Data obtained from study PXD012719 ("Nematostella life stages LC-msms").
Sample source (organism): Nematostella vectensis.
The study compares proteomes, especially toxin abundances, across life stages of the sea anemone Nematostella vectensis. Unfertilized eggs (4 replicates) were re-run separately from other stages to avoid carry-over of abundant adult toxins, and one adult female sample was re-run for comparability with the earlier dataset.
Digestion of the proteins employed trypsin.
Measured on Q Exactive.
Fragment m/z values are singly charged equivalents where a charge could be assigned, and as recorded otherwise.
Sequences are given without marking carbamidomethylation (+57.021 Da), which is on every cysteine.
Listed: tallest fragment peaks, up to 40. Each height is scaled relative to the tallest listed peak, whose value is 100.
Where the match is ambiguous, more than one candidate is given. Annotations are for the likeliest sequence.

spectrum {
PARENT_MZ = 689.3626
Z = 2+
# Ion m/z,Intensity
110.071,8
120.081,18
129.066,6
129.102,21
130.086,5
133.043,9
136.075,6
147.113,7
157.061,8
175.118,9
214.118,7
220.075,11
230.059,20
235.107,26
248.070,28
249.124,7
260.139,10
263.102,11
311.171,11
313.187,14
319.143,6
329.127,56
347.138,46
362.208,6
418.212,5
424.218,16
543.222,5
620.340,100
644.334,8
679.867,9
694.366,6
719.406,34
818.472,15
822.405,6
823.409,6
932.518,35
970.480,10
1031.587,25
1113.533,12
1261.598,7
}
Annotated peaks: 147.11 is y1 | 424.22 is y3 | 620.34 is y5 | 719.41 is y6 | 818.47 is y7 | 932.52 is y8 | 1031.59 is y9 | 248.07 is b2 | 347.14 is b3 | 129.10 is y1-H2O | 130.09 is y1-NH3 | 230.06 is b2-H2O | 329.13 is b3-H2O | 543.22 is b5-NH3 | 133.04 is a1 | 220.08 is a2 | 319.14 is a3 | 214.12 is internal-VN | 311.17 is internal-PVN | 313.19 is internal-VVN | 136.08 is immonium Y
Plausible peptides:
  CSVVNVVPVNYK, probability 0.99
Calculated mass: 1376.7122 Da | Matched intensity: 73% | Backbone bonds with an ion: 8 of 11 | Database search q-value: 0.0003 | From protein: Replication protein A subunit (NEMVEDRAFT_v1g171280, A7SJL0) | Protein's organism: Nematostella vectensis | Residues the ladder does not order: C1-S2, P8-V9, N10-Y11